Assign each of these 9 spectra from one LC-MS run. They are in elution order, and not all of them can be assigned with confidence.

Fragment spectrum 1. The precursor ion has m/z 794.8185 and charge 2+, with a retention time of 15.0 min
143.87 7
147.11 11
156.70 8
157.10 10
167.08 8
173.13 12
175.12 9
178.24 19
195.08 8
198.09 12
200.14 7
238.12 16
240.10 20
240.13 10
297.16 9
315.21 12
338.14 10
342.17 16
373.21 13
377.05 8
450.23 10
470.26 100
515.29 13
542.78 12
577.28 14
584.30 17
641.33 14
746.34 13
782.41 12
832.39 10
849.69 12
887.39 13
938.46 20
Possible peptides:
- GTS[Phospho]QVSS[Phospho]PSQPPEK (0.40)
- GT[Phospho]SQVSS[Phospho]PSQPPEK (0.25)
- GTS[Phospho]QVS[Phospho]SPSQPPEK (0.15)
- GT[Phospho]SQVS[Phospho]SPSQPPEK (0.05)
The site of the modification is ambiguous.
Measured neutral mass: 1587.622 Da
Interpreted peaks, assuming the first: y4 at 470.26, y9-H3PO4 at 938.46, y3 at 373.21, y7 at 782.41, y1 at 147.11

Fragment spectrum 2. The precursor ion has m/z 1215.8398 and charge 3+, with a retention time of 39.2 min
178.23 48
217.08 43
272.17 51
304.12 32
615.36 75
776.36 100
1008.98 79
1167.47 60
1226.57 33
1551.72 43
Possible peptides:
- TDSFSNTASS[Phospho]PDATS[Phospho]PTGPLPSDQHQEDSGKAPR (0.20)
- TDSFSNTAS[Phospho]SPDATS[Phospho]PTGPLPSDQHQEDSGKAPR (0.05)
- TDSFS[Phospho]NTASSPDATS[Phospho]PTGPLPSDQHQEDSGKAPR (0.05)
- TDSFSNTAS[Phospho]S[Phospho]PDATSPTGPLPSDQHQEDSGKAPR (0.05)
The site of the modification is ambiguous.
Measured neutral mass: 3644.498 Da
Interpreted peaks, assuming the first: y14++ at 776.36, y19++ at 1008.98, y6 at 615.36, y2 at 272.17, y14 at 1551.72, b2 at 217.08, b3 at 304.12

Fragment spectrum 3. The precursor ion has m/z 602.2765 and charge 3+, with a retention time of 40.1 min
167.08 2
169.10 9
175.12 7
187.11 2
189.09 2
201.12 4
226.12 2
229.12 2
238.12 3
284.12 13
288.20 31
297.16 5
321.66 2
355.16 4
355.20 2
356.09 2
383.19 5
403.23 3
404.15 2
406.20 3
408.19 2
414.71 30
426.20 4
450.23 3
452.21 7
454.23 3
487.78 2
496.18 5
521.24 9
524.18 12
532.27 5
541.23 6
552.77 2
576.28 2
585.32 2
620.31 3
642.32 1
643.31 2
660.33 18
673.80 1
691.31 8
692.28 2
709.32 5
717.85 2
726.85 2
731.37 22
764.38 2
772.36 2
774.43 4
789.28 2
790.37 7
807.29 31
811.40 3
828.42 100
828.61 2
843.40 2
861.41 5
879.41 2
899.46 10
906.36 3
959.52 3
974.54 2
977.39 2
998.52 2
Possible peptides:
- STS[Phospho]PAPADVAPAQEDLR (0.90)
Elemental formula: C72H118N21O31P
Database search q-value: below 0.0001
Measured neutral mass: 1803.808 Da
Order taken from the database: S1-T2, P4-A5, P6-D8
Interpreted peaks: y7 at 828.42, b8 at 807.29, y2 at 288.20, y7++ at 414.71, y6 at 731.37, y5 at 660.33, int PAD at 284.12, b5 at 524.18, y8 at 899.46, int PA at 169.10, int PAPAD at 452.21, y1 at 175.12, int PAQED at 541.23, y4 at 532.27, int PAQ at 297.16, b8-H3PO4 at 709.32, int PADV at 383.19, a5 at 496.18, int DL-CO at 201.12, b5-H3PO4 at 426.20, b4-H3PO4 at 355.16, y3 at 403.23, y7-NH3++ at 406.20, y8++ at 450.23, int PADVA at 454.23, b9 at 906.36, y7-NH3 at 811.40, int DL at 229.12, b10-H3PO4 at 879.41, b8-H2O at 789.28, y5-H2O++ at 321.66, y9 at 998.52, b3 at 356.09, b2 at 189.09, b10 at 977.39, y5-H2O at 642.32

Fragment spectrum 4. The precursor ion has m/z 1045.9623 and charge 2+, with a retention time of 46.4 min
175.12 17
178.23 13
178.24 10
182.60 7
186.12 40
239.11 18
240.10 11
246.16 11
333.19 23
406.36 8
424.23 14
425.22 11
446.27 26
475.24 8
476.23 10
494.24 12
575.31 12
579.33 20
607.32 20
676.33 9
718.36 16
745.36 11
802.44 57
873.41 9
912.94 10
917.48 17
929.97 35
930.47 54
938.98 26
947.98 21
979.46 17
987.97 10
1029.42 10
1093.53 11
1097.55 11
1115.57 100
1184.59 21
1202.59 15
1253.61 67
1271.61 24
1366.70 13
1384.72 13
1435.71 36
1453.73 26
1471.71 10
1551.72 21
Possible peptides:
- QQGKS[Phospho]LSS[Phospho]PTDNLELSAR (0.70)
- QQGKS[Phospho]LS[Phospho]SPTDNLELSAR (0.25)
The site of the modification is ambiguous.
Measured neutral mass: 2089.910 Da
Interpreted peaks, assuming the first: y10 at 1115.57, y7 at 802.44, int GK at 186.12, y4 at 446.27, y12-H3PO4 at 1271.61, y3 at 333.19, y11-H3PO4 at 1184.59, b2-H2O at 239.11, y8 at 917.48, y1 at 175.12, b4-H2O at 424.23, y5 at 575.31, y2 at 246.16, b4-NH3 at 425.22, b2-NH3 at 240.10

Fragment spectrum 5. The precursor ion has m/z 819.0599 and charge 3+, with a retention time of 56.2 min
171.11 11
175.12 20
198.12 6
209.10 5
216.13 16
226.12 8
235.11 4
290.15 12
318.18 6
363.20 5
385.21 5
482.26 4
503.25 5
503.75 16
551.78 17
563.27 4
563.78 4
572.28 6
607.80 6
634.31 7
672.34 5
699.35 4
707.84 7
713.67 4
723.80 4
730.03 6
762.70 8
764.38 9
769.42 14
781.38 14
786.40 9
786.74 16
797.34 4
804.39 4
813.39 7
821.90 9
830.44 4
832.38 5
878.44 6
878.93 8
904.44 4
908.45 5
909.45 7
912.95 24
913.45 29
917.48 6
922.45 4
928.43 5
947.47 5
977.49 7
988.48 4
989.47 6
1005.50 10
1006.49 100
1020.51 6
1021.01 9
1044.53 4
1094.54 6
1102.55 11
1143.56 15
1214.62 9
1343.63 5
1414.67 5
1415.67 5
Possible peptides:
- AVFSKS[Phospho]LDIAEAHPQFSKEDR (0.90)
- AVFS[Phospho]KSLDIAEAHPQFSKEDR (0.05)
The site of the modification is ambiguous.
Elemental formula: C105H164N29O37P
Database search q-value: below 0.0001
Measured neutral mass: 2454.158 Da
Order taken from the database: A1-V2, S4-S6, S17-E19
Interpreted peaks, assuming the first: y8 at 1006.49, y16-H3PO4++ 13C at 913.45, y16-H3PO4++ at 912.95, y1 at 175.12, precursor-H3PO4+++ 13C at 786.74, y8++ at 503.75, int SK at 216.13, y9 at 1143.56, y6 at 781.38, y2 at 290.15, b2 at 171.11, y18-H3PO4++ 13C at 1021.01, precursor-H3PO4+++ at 786.40, y13++ at 764.38, y14++ at 821.90, int PQ at 226.12, y15++ 13C at 878.93, y12++ at 707.84, y7 at 909.45, b7 at 813.39, y5 at 634.31, y8-NH3 at 989.47, y15++ at 878.44, y9++ at 572.28, b10-H2O at 1094.54, b3 at 318.18, int PQ-CO at 198.12, y10++ at 607.80, y18-H3PO4++ at 1020.51, y12 13C at 1415.67, y12 at 1414.67, y11 at 1343.63, int AH at 209.10, int FSK at 363.20, b8 at 928.43, y8-H2O at 988.48, int FS at 235.11, b8-H3PO4 at 830.44, y9-H2O++ at 563.27

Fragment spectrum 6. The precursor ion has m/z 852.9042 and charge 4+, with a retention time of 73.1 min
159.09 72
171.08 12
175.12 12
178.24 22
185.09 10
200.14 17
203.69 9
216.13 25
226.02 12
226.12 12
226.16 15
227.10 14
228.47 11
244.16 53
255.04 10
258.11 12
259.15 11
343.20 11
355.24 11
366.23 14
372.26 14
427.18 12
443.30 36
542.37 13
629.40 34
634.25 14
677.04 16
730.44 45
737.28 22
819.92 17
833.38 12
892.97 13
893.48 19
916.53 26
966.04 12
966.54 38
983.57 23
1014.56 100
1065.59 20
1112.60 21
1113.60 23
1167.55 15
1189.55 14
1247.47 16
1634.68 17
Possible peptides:
- SKSS[Phospho]PTS[Phospho]PTSC[Carbamidomethyl]TPPPRPPVLEEWTSVAKPK (0.35)
- SKS[Phospho]S[Phospho]PTSPTSC[Carbamidomethyl]TPPPRPPVLEEWTSVAKPK (0.10)
- SKS[Phospho]SPTS[Phospho]PTSC[Carbamidomethyl]TPPPRPPVLEEWTSVAKPK (0.10)
- SKSS[Phospho]PT[Phospho]SPTSC[Carbamidomethyl]TPPPRPPVLEEWTSVAKPK (0.05)
The site of the modification is ambiguous.
Measured neutral mass: 3407.588 Da
Interpreted peaks, assuming the first: y18++ at 1014.56, imm W at 159.09, y2 at 244.16, y7 at 730.44, y4 at 443.30, y6 at 629.40, y8 at 916.53, b2 at 216.13, b7-H3PO4 at 737.28, int AK at 200.14, y2-H2O at 226.16, y3 at 372.26, y17++ at 966.04, y3-NH3 at 355.24, int SS[Phospho] at 255.04

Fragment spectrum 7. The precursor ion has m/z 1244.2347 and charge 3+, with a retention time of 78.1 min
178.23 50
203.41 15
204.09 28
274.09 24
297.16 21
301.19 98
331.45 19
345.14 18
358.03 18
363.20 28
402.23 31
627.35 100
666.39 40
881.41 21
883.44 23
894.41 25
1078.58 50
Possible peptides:
- AMVADNSVGDIES[Phospho]PVTPSTPGSPPVS[Phospho]PGPLSPGATPGK (0.15)
- AMVADNSVGDIESPVT[Phospho]PSTPGSPPVS[Phospho]PGPLSPGATPGK (0.05)
- AMVADNSVGDIESPVTPSTPGS[Phospho]PPVS[Phospho]PGPLSPGATPGK (0.05)
- AMVADNSVGDIESPVTPST[Phospho]PGSPPVS[Phospho]PGPLSPGATPGK (0.05)
The site of the modification is ambiguous.
Measured neutral mass: 3729.682 Da
Interpreted peaks, assuming the first: y7 at 627.35, y3 at 301.19, y12 at 1078.58, y4 at 402.23

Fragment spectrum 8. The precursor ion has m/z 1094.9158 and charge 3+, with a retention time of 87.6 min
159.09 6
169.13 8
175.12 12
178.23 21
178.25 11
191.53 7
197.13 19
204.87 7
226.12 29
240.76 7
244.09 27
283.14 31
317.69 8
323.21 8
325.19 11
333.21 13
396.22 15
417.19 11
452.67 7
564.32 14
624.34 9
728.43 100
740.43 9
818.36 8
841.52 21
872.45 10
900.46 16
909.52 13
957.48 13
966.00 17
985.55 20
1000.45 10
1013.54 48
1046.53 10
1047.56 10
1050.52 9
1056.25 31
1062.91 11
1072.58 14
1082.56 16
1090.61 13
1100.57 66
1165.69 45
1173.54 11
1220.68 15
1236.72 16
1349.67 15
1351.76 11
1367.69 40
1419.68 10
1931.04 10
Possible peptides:
- MERPSISVISPTS[Phospho]PGALKDAPQVLPGQLSVK (0.80)
- MERPSISVISPT[Phospho]SPGALKDAPQVLPGQLSVK (0.05)
The site of the modification is ambiguous.
Measured neutral mass: 3281.726 Da
Interpreted peaks, assuming the first: y7 at 728.43, b10 at 1100.57, b9 at 1013.54, y11 at 1165.69, b13-H3PO4 at 1367.69, int PGQ at 283.14, int PQ at 226.12, y8 at 841.52, a9 at 985.55, b8 at 900.46, b10-H2O at 1082.56, y12 at 1236.72, int APQV at 396.22, a10 at 1072.58, b18-H2O++ at 957.48, y18++ at 909.52, y3 at 333.21, b3 at 417.19, y13 at 1351.76, int PQV at 325.19, y14++ at 740.43, b20-H2O++ at 1050.52

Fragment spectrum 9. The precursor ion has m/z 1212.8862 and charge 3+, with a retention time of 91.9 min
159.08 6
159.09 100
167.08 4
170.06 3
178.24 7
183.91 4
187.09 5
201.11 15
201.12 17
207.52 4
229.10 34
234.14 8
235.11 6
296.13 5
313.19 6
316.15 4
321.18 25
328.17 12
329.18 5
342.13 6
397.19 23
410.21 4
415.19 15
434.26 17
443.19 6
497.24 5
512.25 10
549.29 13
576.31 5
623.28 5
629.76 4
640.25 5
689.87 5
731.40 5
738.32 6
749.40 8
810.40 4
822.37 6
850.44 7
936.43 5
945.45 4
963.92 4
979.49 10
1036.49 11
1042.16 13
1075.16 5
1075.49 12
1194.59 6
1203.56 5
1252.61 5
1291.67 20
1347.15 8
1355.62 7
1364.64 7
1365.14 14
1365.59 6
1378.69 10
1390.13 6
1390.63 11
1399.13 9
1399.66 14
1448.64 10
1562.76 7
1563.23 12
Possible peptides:
- DLWPMVS[Phospho]PEDTQSLSFSEESPSKETSLDISSK (0.70)
Measured neutral mass: 3635.637 Da
Interpreted peaks: imm W at 159.09, int PM at 229.10, y3 at 321.18, b3-H2O at 397.19, y12 at 1291.67, a2 at 201.12, y4 at 434.26, int PM-CO at 201.11, b3 at 415.19, y25++ 13C at 1365.14, y5 at 549.29, int PMV at 328.17, b4 at 512.25, y9 at 979.49, y13 at 1378.69, y26-H3PO4++ at 1399.13, y7 at 749.40, y2 at 234.14, y25-H2O++ at 1355.62, y8 at 850.44, y29-H3PO4++ at 1562.76, y25++ at 1364.64, int PED at 342.13, int PSK at 313.19, int SF at 235.11, y13++ at 689.87, y7-H2O at 731.40, y15-NH3++ at 810.40, int SLD at 316.15

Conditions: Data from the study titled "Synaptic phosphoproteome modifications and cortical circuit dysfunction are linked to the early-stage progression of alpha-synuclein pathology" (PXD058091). Sample origin: Mus musculus. The protease used was trypsin. Instrument = Orbitrap Fusion Lumos; fragmentation = HCD.